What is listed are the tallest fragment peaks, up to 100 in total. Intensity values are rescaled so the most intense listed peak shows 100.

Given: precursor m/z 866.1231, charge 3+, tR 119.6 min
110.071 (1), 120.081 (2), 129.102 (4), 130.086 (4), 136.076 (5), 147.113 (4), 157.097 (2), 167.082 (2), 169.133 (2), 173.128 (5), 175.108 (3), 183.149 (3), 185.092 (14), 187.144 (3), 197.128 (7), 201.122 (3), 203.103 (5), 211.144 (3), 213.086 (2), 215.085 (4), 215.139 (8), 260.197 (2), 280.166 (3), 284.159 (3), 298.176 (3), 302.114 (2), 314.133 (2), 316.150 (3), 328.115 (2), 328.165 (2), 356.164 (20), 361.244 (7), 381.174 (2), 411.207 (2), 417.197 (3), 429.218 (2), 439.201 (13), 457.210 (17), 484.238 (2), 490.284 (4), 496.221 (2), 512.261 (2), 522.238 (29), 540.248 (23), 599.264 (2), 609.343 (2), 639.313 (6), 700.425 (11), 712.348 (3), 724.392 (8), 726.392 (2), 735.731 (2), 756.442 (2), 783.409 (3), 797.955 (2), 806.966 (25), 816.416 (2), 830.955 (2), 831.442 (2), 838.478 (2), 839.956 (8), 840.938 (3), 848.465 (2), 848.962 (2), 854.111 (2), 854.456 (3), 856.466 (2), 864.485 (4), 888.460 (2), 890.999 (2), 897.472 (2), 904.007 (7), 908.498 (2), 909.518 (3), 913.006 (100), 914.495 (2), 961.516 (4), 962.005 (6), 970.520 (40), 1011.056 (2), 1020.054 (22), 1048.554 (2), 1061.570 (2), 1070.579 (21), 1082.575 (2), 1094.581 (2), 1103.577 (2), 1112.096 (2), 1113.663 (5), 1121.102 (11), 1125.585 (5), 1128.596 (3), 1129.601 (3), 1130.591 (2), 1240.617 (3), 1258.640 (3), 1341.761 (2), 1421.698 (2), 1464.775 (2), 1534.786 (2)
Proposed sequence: C(+39.99)VLTTVDPDTGIIDRKEPLETLK [70%]
Marked peaks: 147.113 y1+, 260.197 y2+, 361.244 y3+, 490.284 y4+, 700.425 y6+, 1113.663 y9+, 1341.761 y11+, 756.442 y13++, 806.966 y14++, 864.485 y15++, 913.006 y16++, 970.520 y17++, 1020.054 y18++, 1070.579 y19++, 1121.102 y20++, 356.164 b3+, 457.210 b4+, 129.102 y1-H2O+, 130.086 y1-NH3+, 797.955 y14-H2O++, 904.007 y16-H2O++, 961.516 y17-H2O++, 962.005 y17-NH3++, 1011.056 y18-H2O++, 1061.570 y19-H2O++, 1112.096 y20-H2O++, 439.201 b4-H2O+, 540.248 b5-H2O+, 639.313 b6-H2O+, 215.085 a2+, 328.165 a3+, 429.218 a4+, 173.128 internal TV-CO, 175.108 internal TT-CO, 183.149 internal PL-CO, 185.092 internal DP-CO, 187.144 internal LT-CO, 197.128 internal LT-H2O, 201.122 internal TV, 203.103 internal TT, 211.144 internal PL, 213.086 internal DP, 215.139 internal LT, 314.133 internal PDT, 316.150 internal TVD, 328.115 internal DPD, 417.197 internal TTVD, 484.238 internal PDTGI

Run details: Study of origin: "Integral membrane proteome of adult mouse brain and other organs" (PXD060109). The sample under study is from Mus musculus. Sample conditions: genotype: wild type; material: skeletal muscle; extract: integral membrane fraction (carbonate-extracted); time: adult. Enzyme: trypsin.